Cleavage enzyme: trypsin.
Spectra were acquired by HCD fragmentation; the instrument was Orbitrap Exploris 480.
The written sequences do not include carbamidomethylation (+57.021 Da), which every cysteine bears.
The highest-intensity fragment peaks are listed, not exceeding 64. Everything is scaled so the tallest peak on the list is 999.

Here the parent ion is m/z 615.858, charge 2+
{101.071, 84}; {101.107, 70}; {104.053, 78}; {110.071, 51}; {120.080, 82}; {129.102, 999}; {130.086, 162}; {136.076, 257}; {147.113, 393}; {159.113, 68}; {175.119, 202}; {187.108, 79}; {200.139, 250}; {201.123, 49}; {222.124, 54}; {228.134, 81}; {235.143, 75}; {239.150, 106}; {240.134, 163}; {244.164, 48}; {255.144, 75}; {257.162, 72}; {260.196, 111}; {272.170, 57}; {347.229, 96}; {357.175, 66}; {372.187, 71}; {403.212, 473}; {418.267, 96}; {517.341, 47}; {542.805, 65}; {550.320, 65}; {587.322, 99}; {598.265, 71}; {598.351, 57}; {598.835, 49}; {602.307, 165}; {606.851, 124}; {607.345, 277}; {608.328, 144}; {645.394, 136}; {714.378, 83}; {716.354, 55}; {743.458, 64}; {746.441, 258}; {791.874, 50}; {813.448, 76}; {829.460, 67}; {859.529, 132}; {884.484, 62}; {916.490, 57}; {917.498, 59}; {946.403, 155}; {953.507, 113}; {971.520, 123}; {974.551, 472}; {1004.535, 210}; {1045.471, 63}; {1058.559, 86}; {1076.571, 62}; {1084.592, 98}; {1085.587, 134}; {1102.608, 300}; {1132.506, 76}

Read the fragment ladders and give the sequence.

Precursor: m/z 615.858; charge: 2+; neutral mass: 1229.701 Da.

We read the y series from the C-terminus, starting from water plus a proton (19.018):
y1 147.113: +128.095 = K
y2 260.196: +113.083 = L/I
y3 347.229: +87.033 = S
y4 418.267: +71.038 = A
y5 517.341: +99.074 = V
y ion 645.394: +128.053 = a gap consistent with Q, or A + G
y ion 746.441: +101.047 = T
y ion 859.529: +113.088 = L/I
y ion 974.551: +115.022 = D
y ion 1102.608: +128.057 = Q
Beyond the last y ion, up to the whole peptide (MH+): 128.10 = K

Starting from a proton (1.007), the b series reads from the N-terminus:
b2 257.162: +256.155 = a gap consistent with K + Q
b3 372.187: +115.025 = D
b ion 714.378: +342.191 = a gap consistent with R + W
b ion 813.448: +99.070 = V
b ion 884.484: +71.036 = A
b ion 971.520: +87.036 = S
b ion 1084.592: +113.072 = L/I
Going from the last b ion to the whole peptide (MH+ minus water): 128.11 = K

From these steps alone: KQDLT[128.053]VASLK. Each L may be isoleucine.

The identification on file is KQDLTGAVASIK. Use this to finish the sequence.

The gap of 128.053 is GA, calculated 128.059.
Peptide mass: 1229.698 Da (calculated).

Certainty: 0.99
Fragment matches: 147.113 [y1]; 260.196 [y2]; 347.229 [y3]; 418.267 [y4]; 517.341 [y5]; 645.394 [y7]; 746.441 [y8]; 859.529 [y9]; 974.551 [y10]; 1102.608 [y11]; 257.162 [b2]; 372.187 [b3]; 714.378 [b7]; 813.448 [b8]; 884.484 [b9]; 971.520 [b10]; 1084.592 [b11]; 542.805 [b11(2+)]; 129.102 [y1-H2O]; 130.086 [y1-NH3]; 1085.587 [y11-NH3]; 239.150 [b2-H2O]; 240.134 [b2-NH3]; 953.507 [b10-H2O]; 101.107 [a1]; 606.851 [prec-H2O(2+)]; 607.345 [prec-NH3(2+)]; 201.123 [int(SI)]; 228.134 [int(GAV)]; 357.175 [int(QDL)]; 101.071 [imm(Q)]
Another precursor seems to contribute: VSVDDNPGLCR (2+, m/z 616.29): 175.119 [y1]; 187.108 [b2]; 602.307 [y5]; 716.354 [y6]; 946.403 [y8]; 1045.471 [y9]; 1132.506 [y10]